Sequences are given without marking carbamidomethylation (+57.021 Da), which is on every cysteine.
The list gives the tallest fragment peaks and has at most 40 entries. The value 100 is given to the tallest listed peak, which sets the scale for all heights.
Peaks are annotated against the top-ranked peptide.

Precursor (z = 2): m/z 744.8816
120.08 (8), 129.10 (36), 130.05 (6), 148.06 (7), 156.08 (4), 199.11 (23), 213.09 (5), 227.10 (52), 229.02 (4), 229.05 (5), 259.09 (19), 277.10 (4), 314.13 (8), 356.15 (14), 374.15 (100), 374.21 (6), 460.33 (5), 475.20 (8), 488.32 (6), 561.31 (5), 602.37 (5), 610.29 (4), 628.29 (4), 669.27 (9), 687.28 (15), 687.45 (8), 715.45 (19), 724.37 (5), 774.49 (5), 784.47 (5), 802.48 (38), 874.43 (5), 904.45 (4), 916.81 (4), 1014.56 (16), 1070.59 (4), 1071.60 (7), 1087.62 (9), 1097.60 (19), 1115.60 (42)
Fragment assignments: 148.06: y1 +E, 277.10: y2 +E, 374.15: y3 +P, 475.20: y4 +T, 687.28: y6 +PD, 488.32: b4, 602.37: b6 +GG, 715.45: b7 +L, 802.48: b8 +S, 1014.56: b10 +PD, 1115.60: b11 +T, 130.05: y1-H2O, 259.09: y2-H2O, 356.15: y3-H2O, 669.27: y6-H2O, 784.47: b8-H2O, 1097.60: b11-H2O, 460.33: a4, 774.49: a8, 1087.62: a11, 199.11: TP internal, 213.09: PD internal, 227.10: PE internal, 314.13: PDT internal, 120.08: immonium F
Candidate: KIFVGGLSPDTPEE [0.99]
Mods: none | Intensity explained: 81% | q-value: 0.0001 | Species: Homo sapiens | Residues whose order the peaks leave open: K1-V4, P9-D10

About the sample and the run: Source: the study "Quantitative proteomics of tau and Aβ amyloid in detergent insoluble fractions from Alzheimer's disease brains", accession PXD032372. Organism(s): Homo sapiens. The sample: material: frontal cortex; clinical group: Alzheimer's disease. Digestion: Lys-N. How were the spectra acquired? On Orbitrap Eclipse, using HCD.